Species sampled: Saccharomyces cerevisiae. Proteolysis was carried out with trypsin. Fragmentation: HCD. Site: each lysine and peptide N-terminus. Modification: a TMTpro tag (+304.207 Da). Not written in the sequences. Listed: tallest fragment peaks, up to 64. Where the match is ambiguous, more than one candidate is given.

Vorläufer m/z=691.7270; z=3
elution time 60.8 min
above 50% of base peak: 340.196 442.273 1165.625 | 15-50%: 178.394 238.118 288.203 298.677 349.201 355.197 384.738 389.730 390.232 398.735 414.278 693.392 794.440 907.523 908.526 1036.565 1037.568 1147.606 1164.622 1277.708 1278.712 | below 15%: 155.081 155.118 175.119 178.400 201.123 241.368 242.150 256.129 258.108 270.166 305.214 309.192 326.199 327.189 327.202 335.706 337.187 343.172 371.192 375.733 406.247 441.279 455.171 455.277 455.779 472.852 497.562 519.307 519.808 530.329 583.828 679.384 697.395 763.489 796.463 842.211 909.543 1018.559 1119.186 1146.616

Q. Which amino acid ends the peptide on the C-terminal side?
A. Arginine, symbol R.

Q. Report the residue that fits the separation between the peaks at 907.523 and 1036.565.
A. Gap of 129.042 observed, consistent with residue mass 129.043 for glutamate (E).

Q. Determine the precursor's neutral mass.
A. Subtract 1.00728 from the m/z and multiply the result by 3: 2072.159 Da.

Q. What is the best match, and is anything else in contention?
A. HPGTVIQELTYLELR 0.99

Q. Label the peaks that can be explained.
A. 155.081 internal-PG; 175.119 y1+; 201.123 internal-TV; 238.118 internal-PGT-H2O; 242.150 internal-IQ; 256.129 internal-PGT; 258.108 internal-QE; 270.166 b2++; 288.203 y2+; 298.677 b3++; 305.214 tag ion; 340.196 b4-H2O++; 349.201 b4++; 355.197 internal-PGTV; 371.192 internal-IQE; 389.730 b5-H2O++; 398.735 b5++; 414.278 a1+; 442.273 b1+; 455.277 b6++; 519.307 b7++; 530.329 y4+; 583.828 b8++; 679.384 b4-H2O+; 693.392 y5+; 697.395 b4+; 794.440 y6+; 796.463 b5+; 907.523 y7+; 908.526 y7+ iso1; 909.543 b6+; 1018.559 y8-H2O+; 1036.565 y8+; 1146.616 y9-H2O+; 1147.606 y9-NH3+; 1164.622 y9+; 1277.708 y10+

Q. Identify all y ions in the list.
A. y1, y2, y4, y5, y6, y7, y8, y9 and y10.

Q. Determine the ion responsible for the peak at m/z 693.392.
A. m/z: 693.392 | Ion: y5+ | Description: the last 5 residues (YLELR), charge 1+

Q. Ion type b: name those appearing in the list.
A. b1, b2, b3, b4, b5, b6, b7 and b8.

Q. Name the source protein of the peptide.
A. General negative regulator of transcription subunit 2 (CDC36, P06100), residues 119 to 133.